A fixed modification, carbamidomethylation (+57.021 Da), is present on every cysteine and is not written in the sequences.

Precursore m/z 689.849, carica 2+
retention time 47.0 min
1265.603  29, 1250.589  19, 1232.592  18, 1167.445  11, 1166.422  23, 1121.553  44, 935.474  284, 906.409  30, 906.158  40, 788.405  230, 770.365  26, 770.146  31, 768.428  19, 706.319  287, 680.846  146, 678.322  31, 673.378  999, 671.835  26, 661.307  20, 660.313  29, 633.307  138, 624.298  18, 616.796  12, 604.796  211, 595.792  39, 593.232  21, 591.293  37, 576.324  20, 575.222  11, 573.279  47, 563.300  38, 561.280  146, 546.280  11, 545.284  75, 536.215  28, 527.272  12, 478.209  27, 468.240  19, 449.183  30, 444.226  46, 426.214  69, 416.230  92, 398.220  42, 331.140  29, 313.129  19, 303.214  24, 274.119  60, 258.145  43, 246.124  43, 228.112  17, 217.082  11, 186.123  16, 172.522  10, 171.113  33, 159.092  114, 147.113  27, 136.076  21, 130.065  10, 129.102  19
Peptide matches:
#1 LGSWFDPSWRK, confident
Mods: none
Molecular formula: C66H91N17O16
Theoretical neutral mass: 1377.6830 Da
Share of listed intensity explained: 87%
Cleavages seen: 9 of 10
Protein: BMP/retinoic acid-inducible neural-specific protein 2 (BRINP2, Q9C0B6)
Residues: 538-548
Organism: Homo sapiens
Order not shown by the fragments: S8-W9
Annotated peaks: 129.10 y1-H2O, 147.11 y1, 159.09 imm(W), 171.11 b2, 246.12 SW-CO internal, 258.15 b3, 274.12 SW internal, 303.21 y2, 313.13 GSW-H2O internal, 331.14 GSW internal, 416.23 a4, 426.21 b4-H2O, 444.23 b4, 449.18 WFD internal, 468.24 y7 2+, 478.21 GSWF internal, 527.27 PSWR internal, 536.22 SWFD internal, 561.28 y8 2+, 563.30 a5, 573.28 b5-H2O, 576.32 y4, 591.29 b5, 595.79 y9-H2O 2+, 604.80 y9 2+, 616.80 b10 2+, 624.30 y10-H2O 2+, 633.31 y10 2+, 673.38 y5, 678.32 a6, 680.85 p-H2O 2+, 706.32 b6, 788.41 y6, 935.47 y7, 1121.55 y8, 1232.59 b10, 1265.60 y10

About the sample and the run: Taxonomy: Homo sapiens. The peptides come from proteins digested with trypsin. MS/MS fragmentation: HCD.